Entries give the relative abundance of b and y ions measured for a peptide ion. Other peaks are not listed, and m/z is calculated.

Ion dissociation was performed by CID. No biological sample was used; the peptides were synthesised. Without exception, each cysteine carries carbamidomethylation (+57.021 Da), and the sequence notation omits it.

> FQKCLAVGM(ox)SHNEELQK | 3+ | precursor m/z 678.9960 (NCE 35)
1) 259.153, 7 "y4²⁺"
2) 275.171, 3 "y2"
3) 276.134, 17 "b2"
4) 388.255, 8 "y3"
5) 404.229, 3 "b3"
6) 449.225, 4 "y7²⁺"
7) 492.741, 3 "y8²⁺"
8) 517.298, 6 "y4"
9) 564.260, 8 "b4"
10) 566.259, 10 "y9²⁺"
11) 569.773, 4 "b10²⁺"
12) 594.769, 12 "y10²⁺"
13) 638.302, 6 "b11²⁺"
14) 644.304, 15 "y11²⁺"
15) 646.341, 15 "y5"
16) 695.324, 1 "b12²⁺"
17) 736.364, 18 "y13²⁺"
18) 748.381, 4 "b6"
19) 760.384, 14 "y6"
20) 816.379, 64 "y14²⁺"
21) 824.366, 14 "b14²⁺"
22) 847.449, 6 "b7"
23) 880.427, 100 "y15²⁺"
24) 897.442, 4 "y7"
25) 904.471, 3 "b8"
26) 944.938, 18 "b16²⁺"
27) 984.474, 6 "y8"
28) 1188.531, 4 "y10"

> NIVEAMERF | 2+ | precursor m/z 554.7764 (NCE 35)
1) 166.086, 10 "y1"
2) 228.134, 35 "b2"
3) 322.187, 9 "y2"
4) 327.203, 25 "b3"
5) 441.213, 8 "y7²⁺"
6) 451.230, 11 "y3"
7) 456.245, 13 "b4"
8) 472.237, 94 "b8²⁺"
9) 497.755, 6 "y8²⁺"
10) 527.282, 17 "b5"
11) 582.270, 18 "y4"
12) 653.308, 20 "y5"
13) 658.323, 7 "b6"
14) 782.350, 45 "y6"
15) 787.365, 7 "b7"
16) 881.419, 100 "y7"
17) 943.467, 30 "b8"

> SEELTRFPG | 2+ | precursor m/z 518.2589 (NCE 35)
1) 173.092, 38 "y2"
2) 217.082, 20 "b2"
3) 238.634, 4 "y4²⁺"
4) 320.160, 30 "y3"
5) 345.700, 2 "y6²⁺"
6) 346.124, 15 "b3"
7) 358.682, 4 "b6²⁺"
8) 410.222, 5 "y7²⁺"
9) 432.217, 3 "b7²⁺"
10) 459.209, 26 "b4"
11) 474.743, 88 "y8²⁺"
12) 476.262, 26 "y4"
13) 480.743, 30 "b8²⁺"
14) 560.256, 11 "b5"
15) 577.309, 38 "y5"
16) 690.393, 24 "y6"
17) 716.357, 26 "b6"
18) 819.436, 30 "y7"
19) 863.426, 100 "b7"

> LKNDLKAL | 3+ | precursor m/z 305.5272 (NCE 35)
1) 132.102, 9 "y1"
2) 203.139, 3 "y2"
3) 222.663, 2 "y4²⁺"
4) 236.132, 25 "b4²⁺"
5) 242.186, 6 "b2"
6) 280.176, 5 "y5²⁺"
7) 292.674, 23 "b5²⁺"
8) 331.234, 57 "y3"
9) 337.198, 7 "y6²⁺"
10) 356.229, 6 "b3"
11) 392.240, 30 "b7²⁺"
12) 401.245, 100 "y7²⁺"
13) 444.318, 14 "y4"
14) 471.256, 20 "b4"

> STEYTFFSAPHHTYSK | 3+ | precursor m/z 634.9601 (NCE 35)
1) 189.087, 2 "b2"
2) 318.130, 3 "b3"
3) 386.690, 1 "y6²⁺"
4) 435.217, 6 "y7²⁺"
5) 470.735, 7 "y8²⁺"
6) 481.193, 2 "b4"
7) 514.251, 5 "y9²⁺"
8) 582.241, 2 "b5"
9) 587.786, 11 "y10²⁺"
10) 661.320, 15 "y11²⁺"
11) 703.312, 1 "b12²⁺"
12) 711.844, 29 "y12²⁺"
13) 793.375, 54 "y13²⁺"
14) 857.897, 100 "y14²⁺"
15) 869.426, 2 "y7"
16) 963.409, 1 "b8"

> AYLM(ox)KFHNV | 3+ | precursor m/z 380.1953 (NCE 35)
1) 118.086, 2 "y1"
2) 235.108, 12 "b2"
3) 348.192, 2 "b3"
4) 396.197, 4 "y6²⁺"
5) 452.739, 100 "y7²⁺"
6) 454.228, 2 "b7²⁺"
7) 511.250, 2 "b8²⁺"
8) 516.257, 5 "y4"
9) 534.271, 26 "y8²⁺"
10) 644.352, 1 "y5"

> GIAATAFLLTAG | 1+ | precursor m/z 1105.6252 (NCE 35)
1) 621.361, 6 "y6"
2) 745.424, 15 "b8"
3) 858.508, 41 "b9"
4) 959.556, 53 "b10"
5) 1030.593, 100 "b11"